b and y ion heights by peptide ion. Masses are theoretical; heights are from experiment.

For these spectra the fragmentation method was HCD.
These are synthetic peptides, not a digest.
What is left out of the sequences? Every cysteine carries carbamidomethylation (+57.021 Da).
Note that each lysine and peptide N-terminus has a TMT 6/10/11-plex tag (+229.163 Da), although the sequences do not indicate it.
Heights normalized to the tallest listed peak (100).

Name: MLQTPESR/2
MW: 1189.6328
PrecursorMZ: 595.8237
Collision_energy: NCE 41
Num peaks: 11
175.119 78 y1
262.151 100 y2
361.211 62 b1
474.295 50 b2
488.246 27 y4
589.294 12 y5
602.353 77 b3
703.401 47 b4
717.353 12 y6
830.437 26 y7
929.496 17 b6

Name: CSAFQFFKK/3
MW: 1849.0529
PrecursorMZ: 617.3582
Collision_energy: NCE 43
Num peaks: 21
367.270 6 y2^2
376.276 100 y1
390.201 43 b1
440.805 7 y3^2
477.233 28 b2
514.339 12 y4^2
548.270 49 b3
578.368 2 y5^2
651.902 6 y6^2
687.421 4 y7^2
695.338 28 b4
730.937 9 y8^2
733.534 10 y2
737.899 4 b8^2
823.397 31 b5
880.602 10 y3
970.465 14 b6
1027.670 10 y4
1117.534 5 b7
1155.729 3 y5
1302.797 3 y6

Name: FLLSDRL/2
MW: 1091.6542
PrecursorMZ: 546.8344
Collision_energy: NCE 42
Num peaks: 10
132.102 9 y1
288.203 100 y2
377.239 78 b1
403.230 8 y3
481.287 19 b6^2
603.346 14 y5
603.407 34 b3
690.439 20 b4
716.430 18 y6
805.466 56 b5

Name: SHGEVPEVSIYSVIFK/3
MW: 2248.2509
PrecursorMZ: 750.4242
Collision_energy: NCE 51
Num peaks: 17
227.634 11 b2^2
256.145 11 b3^2
317.202 14 b1
320.666 43 b4^2
370.200 20 b5^2
376.276 27 y1
418.727 4 b6^2
454.261 17 b2
511.283 19 b3
523.344 29 y2
636.428 12 y3
640.325 100 b4
735.497 2 y4
739.394 45 b5
822.529 3 y5
937.498 3 b15^2
965.489 6 b7

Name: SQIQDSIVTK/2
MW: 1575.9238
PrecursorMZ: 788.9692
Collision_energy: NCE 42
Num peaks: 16
317.202 59 b1
376.276 60 y1
445.261 100 b2
446.271 17 y6^2
477.323 54 y2
558.345 34 b3
576.392 37 y3
686.403 20 b4
689.476 9 y4
776.508 22 y5
801.430 61 b5
888.462 46 b6
891.535 13 y6
1001.547 16 b7
1019.593 4 y7
1100.615 6 b8

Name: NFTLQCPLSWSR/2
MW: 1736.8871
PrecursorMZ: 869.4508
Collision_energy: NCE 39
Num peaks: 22
175.119 51 y1
262.151 15 y2
344.213 100 b1
448.230 13 y3
491.282 42 b2
517.248 3 y8^2
535.262 18 y4
592.329 61 b3
648.346 3 y5
705.413 37 b4
745.399 31 y6
833.472 50 b5
905.430 19 y7
993.503 32 b6
1033.488 13 y8
1090.555 1 b7
1146.572 14 y9
1203.639 6 b8
1247.620 15 y10
1290.671 2 b9
1394.688 13 y11
1563.783 4 b11

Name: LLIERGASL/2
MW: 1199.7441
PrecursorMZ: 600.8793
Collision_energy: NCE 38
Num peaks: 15
132.102 24 y1
219.134 80 y2
290.171 4 y3
343.254 100 b1
347.193 3 y4
427.787 72 b5^2
456.338 91 b2
491.816 19 b7^2
503.294 50 y5
535.332 45 b8^2
569.422 76 b3
632.336 25 y6
698.465 68 b4
745.420 58 y7
858.504 98 y8

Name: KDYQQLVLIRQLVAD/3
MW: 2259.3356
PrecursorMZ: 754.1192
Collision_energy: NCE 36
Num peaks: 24
134.045 3 y1
205.082 16 y2
294.218 3 b1^2
351.731 100 b2^2
433.263 16 b3^2
497.292 45 b4^2
561.321 94 b5^2
617.863 68 b6^2
667.398 55 b7^2
701.394 13 y6
702.455 6 b2
723.940 39 b8^2
780.482 13 b9^2
814.478 13 y7
858.532 6 b10^2
922.562 6 b11^2
927.562 26 y8
979.104 16 b12^2
993.577 6 b4
1026.631 32 y9
1028.638 10 b13^2
1139.715 16 y10
1267.773 10 y11
1558.895 10 y13

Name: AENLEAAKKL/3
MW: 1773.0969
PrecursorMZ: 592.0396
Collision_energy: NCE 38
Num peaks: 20
301.207 46 b1
423.812 16 y3^2
430.250 52 b2
459.331 33 y4^2
489.360 40 y2
494.850 100 y5^2
544.293 63 b3
559.371 39 y6^2
615.913 31 y7^2
643.379 35 b8^2
657.377 38 b4
672.934 51 y8^2
737.456 60 y9^2
786.419 56 b5
846.618 12 y3
857.457 20 b6
917.655 13 y4
928.494 13 b7
988.692 16 y5
1117.734 11 y6

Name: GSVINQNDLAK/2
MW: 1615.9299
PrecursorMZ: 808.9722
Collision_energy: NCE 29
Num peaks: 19
287.192 8 b1
374.224 16 b2
376.276 54 y1
447.313 31 y2
473.292 44 b3
560.397 100 y3
586.376 48 b4
675.424 15 y4
700.419 23 b5
789.467 28 y5
828.478 22 b6
917.525 19 y6
942.521 16 b7
1031.568 52 y7
1057.548 87 b8
1144.652 30 y8
1170.632 18 b9
1241.669 25 b10
1243.721 6 y9